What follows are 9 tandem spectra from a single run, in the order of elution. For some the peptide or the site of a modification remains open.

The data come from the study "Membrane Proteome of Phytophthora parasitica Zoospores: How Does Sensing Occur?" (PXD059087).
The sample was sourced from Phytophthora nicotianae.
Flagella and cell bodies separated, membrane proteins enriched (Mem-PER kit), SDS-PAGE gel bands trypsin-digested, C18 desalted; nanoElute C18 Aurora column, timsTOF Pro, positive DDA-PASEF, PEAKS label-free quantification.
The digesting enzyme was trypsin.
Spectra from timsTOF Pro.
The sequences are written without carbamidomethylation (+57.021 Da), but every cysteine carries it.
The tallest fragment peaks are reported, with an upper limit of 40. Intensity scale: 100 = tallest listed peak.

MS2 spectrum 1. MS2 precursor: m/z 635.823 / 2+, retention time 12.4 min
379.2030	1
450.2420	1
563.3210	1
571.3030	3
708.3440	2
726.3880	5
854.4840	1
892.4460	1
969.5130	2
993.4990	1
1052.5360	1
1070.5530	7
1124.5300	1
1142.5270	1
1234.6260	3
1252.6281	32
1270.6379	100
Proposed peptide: EATDKYIATMK
Estimated probability: 99%
Runners-up: none close
Peak annotations: 379.20 y3; 450.24 y4; 563.32 y5; 571.30 y10^2+; 726.39 y6; 854.48 y7; 892.45 b8; 969.51 y8; 993.50 b9; 1070.55 y9; 1124.53 b10; 1270.64 prec

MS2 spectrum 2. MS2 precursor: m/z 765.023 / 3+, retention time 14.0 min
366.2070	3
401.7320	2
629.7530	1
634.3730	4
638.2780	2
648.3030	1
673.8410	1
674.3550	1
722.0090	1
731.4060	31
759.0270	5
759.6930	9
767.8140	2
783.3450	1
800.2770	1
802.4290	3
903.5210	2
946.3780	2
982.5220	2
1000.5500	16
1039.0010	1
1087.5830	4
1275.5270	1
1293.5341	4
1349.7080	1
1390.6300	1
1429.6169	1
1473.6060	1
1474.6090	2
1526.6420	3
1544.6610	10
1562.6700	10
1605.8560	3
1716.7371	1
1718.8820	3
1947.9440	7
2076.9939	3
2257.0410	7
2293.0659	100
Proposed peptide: ESEDNNEKPYSPTAPGTSTIR
Estimated probability: 90%
Runners-up: none close
Protein's organism: Phytophthora nicotianae
Peak annotations: 366.21 y7^2+; 401.73 y8^2+; 674.36 y13^2+; 722.01 y20^3+; 731.41 y7; 759.03 prec-18^3+; 800.28 b7-18; 946.38 b8; 982.52 y10-18; 1000.55 y10; 1039.00 y19^2+; 1087.58 y11; 1275.53 b11-18; 1293.53 b11; 1473.61 b13-18; 1474.61 b13-17; 1544.66 b14-18; 1562.67 b14; 1716.74 b16; 1718.88 y16; 1947.94 y18; 2076.99 y19; 2293.07 prec

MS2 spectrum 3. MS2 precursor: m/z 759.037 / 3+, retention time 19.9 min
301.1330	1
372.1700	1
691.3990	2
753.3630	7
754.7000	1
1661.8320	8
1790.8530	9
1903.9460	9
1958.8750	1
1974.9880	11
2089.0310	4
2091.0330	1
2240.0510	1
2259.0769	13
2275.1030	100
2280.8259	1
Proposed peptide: WNALEGQDREQQEVVSATSK
Estimated probability: 90%
Runners-up: none close
Peak annotations: 301.13 b2; 372.17 b3; 691.40 y7; 753.36 prec-17^3+; 1661.83 y15; 1790.85 y16; 1903.95 y17; 1974.99 y18; 2089.03 y19; 2275.10 prec

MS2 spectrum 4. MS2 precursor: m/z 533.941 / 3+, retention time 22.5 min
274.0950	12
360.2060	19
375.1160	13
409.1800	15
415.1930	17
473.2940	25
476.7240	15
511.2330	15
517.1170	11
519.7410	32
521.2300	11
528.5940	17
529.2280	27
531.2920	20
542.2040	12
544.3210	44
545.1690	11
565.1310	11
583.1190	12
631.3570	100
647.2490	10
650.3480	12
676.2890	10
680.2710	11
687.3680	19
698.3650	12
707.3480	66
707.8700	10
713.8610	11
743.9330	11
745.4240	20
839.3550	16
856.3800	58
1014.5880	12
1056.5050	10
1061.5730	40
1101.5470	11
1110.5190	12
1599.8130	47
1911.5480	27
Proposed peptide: WNTHPGYISALANR
Estimated probability: 90%
Runners-up: none close
Peak annotations: 360.21 y3; 473.29 y4; 476.72 b8-17^2+; 519.74 b9-18^2+; 521.23 b4-18; 531.29 y10^2+; 544.32 y5; 631.36 y6; 650.35 y12^2+; 676.29 b6-17; 698.37 y13-18^2+; 839.36 b7-17; 856.38 b7; 1056.51 b9; 1061.57 y10; 1110.52 b10-17; 1599.81 prec

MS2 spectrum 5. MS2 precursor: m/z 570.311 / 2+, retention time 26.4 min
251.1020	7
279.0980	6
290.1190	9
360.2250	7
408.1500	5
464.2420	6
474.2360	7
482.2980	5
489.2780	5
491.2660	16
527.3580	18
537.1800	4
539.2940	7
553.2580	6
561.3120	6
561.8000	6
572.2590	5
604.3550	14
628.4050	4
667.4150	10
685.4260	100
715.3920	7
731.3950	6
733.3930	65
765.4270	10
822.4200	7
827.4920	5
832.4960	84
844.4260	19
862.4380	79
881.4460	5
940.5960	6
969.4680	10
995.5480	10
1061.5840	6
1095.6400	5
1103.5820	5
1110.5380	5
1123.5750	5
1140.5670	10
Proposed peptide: GSYFGTPVAIK
Estimated probability: 99%
Runners-up: none close
Peak annotations: 251.10 int SY; 489.28 y9-18^2+; 527.36 y5; 561.80 prec-17^2+; 628.41 y6; 667.42 y7-18; 685.43 y7; 832.50 y8

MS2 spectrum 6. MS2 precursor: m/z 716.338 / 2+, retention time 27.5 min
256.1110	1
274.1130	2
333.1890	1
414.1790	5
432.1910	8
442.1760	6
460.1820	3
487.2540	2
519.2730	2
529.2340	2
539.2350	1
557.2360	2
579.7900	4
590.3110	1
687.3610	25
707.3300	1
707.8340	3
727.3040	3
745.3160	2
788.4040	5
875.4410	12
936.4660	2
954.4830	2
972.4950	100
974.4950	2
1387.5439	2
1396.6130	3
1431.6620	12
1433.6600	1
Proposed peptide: ADSWPSTPAWTGR
Estimated probability: 99%
Runners-up: none close
Peak annotations: 333.19 y3; 432.19 a4; 442.18 b4-18; 460.18 b4; 519.27 y4; 539.24 b5-18; 557.24 b5; 579.79 y10^2+; 590.31 y5; 687.36 y6; 707.33 prec-18^2+; 707.83 prec-17^2+; 727.30 b7-18; 745.32 b7; 788.40 y7; 875.44 y8; 954.48 y9-18; 972.50 y9; 1431.66 prec

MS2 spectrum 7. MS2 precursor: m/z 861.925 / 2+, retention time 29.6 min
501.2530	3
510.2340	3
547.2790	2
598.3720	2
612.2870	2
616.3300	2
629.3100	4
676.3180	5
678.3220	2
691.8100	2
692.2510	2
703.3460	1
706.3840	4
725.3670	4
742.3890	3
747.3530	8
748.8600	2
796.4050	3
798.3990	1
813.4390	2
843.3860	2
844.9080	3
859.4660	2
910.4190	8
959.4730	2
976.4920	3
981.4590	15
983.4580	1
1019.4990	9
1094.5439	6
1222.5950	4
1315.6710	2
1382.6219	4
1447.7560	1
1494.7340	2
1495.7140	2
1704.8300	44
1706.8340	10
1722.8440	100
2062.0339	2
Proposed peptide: QVICQIAYAEIDGDK
Estimated probability: 99%
Runners-up: none close
Peak annotations: 501.25 b4; 547.28 y5; 612.29 b5-17; 629.31 b5; 676.32 y6; 691.81 y12^2+; 725.37 b6-17; 742.39 b6; 747.35 y7; 796.41 b7-17; 813.44 b7; 910.42 y8; 959.47 b8-17; 976.49 b8; 981.46 y9; 1094.54 y10; 1222.60 y11; 1382.62 y12; 1495.71 y13; 1722.84 prec

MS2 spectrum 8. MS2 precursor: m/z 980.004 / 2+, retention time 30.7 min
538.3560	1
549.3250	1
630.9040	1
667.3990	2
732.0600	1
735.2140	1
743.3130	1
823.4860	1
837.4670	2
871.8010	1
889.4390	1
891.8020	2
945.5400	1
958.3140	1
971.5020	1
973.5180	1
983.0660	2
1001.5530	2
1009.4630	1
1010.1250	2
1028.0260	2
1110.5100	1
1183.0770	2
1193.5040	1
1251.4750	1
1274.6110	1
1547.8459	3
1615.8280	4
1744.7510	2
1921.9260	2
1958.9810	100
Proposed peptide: STVGAYEAEEVGVEHLLR
Estimated probability: 60%
Runners-up: none close
Peak annotations: 538.36 y4; 667.40 y5; 823.49 y7; 1274.61 b13-18; 1958.98 prec

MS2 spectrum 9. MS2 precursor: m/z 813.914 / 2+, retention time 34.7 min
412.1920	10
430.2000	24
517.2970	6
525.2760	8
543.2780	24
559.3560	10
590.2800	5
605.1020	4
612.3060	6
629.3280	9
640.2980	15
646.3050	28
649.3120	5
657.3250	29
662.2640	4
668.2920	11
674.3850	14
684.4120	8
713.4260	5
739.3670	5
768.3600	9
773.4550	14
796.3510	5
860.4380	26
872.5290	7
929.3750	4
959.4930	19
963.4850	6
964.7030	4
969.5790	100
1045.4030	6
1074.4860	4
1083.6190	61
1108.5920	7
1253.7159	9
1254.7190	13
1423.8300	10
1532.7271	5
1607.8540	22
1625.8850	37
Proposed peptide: DLEYFVTLPSGEEK
Estimated probability: 60%
Runners-up: none close
Peak annotations: 640.30 a5; 646.31 y6; 668.29 b5; 860.44 y8; 959.49 y9; 963.49 b8-18